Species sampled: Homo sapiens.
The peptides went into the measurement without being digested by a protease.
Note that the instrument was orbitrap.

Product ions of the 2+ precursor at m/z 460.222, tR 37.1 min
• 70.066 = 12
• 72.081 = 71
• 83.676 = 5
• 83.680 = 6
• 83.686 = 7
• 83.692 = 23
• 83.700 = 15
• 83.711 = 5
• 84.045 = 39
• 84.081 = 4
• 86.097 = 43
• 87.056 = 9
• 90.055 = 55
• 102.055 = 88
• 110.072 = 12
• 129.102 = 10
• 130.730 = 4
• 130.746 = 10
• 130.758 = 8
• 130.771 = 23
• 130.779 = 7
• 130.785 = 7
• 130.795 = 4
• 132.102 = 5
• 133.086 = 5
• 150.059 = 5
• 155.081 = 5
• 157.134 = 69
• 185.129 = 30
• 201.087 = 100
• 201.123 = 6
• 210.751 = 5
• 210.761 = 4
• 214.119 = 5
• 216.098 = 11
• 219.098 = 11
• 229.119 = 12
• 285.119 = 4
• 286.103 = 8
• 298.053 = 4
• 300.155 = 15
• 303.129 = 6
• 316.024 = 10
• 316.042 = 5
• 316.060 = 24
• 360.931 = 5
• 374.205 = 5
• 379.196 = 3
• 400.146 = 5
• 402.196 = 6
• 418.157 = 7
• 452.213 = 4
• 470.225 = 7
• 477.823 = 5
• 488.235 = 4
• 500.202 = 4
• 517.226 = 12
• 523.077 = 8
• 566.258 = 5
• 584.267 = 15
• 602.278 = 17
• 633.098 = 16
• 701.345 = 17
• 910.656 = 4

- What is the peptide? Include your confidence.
  ALDSTNVEA, probability 99%

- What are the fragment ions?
  72.08 -> immonium V, 84.05 -> immonium E-H2O, 86.10 -> immonium L/I, 87.06 -> immonium N, 90.06 -> y1, 102.06 -> immonium E, 157.13 -> a2, 185.13 -> b2, 201.09 -> y2-H2O, 201.12 -> int LD-CO, 214.12 -> int NV, 216.10 -> int TN, 219.10 -> y2, 229.12 -> int LD, 285.12 -> int STN-H2O, 300.16 -> b3, 303.13 -> int STN, 402.20 -> int STNV, 418.16 -> int DSTN, 470.23 -> b5-H2O, 488.24 -> b5, 584.27 -> b6-H2O, 602.28 -> b6, 701.35 -> b7

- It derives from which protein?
  Ras-related protein Rab-11A (RAB11A, P62491), residues 155 to 163.

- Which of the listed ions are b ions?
  b2, b3, b5, b6 and b7.

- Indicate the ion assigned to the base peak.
  The ion observed at m/z 201.087 is y2-H2O. It represents the last 2 residues (EA), charge 1+ after loss of water.